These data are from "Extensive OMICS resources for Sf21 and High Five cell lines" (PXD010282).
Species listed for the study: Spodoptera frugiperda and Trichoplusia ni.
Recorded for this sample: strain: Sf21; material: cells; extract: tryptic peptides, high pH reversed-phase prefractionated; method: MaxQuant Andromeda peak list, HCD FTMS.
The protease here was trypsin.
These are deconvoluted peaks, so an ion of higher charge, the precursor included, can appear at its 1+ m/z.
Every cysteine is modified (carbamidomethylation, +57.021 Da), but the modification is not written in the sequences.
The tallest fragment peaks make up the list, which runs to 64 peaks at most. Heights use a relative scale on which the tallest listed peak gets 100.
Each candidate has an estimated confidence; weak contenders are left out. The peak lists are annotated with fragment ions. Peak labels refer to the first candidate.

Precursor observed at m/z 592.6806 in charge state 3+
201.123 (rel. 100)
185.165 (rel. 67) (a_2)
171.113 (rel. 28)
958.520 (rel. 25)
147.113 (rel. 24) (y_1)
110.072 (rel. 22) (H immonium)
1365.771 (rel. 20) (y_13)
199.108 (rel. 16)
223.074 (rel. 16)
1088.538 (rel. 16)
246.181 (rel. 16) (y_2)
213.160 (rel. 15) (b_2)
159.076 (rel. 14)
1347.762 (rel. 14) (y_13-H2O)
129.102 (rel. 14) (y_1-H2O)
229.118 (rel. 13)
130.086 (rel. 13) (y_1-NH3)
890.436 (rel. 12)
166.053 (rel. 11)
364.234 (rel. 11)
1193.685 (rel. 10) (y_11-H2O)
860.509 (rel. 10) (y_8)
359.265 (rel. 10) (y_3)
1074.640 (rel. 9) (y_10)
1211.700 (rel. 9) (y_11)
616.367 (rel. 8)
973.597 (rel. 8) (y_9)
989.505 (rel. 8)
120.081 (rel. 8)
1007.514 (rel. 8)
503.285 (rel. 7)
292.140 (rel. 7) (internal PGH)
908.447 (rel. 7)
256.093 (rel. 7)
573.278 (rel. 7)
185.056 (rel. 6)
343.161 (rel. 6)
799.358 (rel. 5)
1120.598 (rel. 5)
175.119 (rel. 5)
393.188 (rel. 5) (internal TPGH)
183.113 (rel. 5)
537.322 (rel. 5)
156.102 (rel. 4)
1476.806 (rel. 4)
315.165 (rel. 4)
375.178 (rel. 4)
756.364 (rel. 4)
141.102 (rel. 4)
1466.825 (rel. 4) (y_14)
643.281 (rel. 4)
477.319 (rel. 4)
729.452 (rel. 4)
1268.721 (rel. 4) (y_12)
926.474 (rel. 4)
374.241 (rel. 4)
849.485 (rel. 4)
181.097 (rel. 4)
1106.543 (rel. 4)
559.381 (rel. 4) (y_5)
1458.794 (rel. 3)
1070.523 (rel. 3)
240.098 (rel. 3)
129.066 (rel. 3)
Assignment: VIPTPGHTLSDVTVLVK
Probability correct: 50%
Close rivals: VIPTPGHTLSDVTVIVK - 50%
These differ only by I and L, which have the same mass.
Observed mass: 1775.020 Da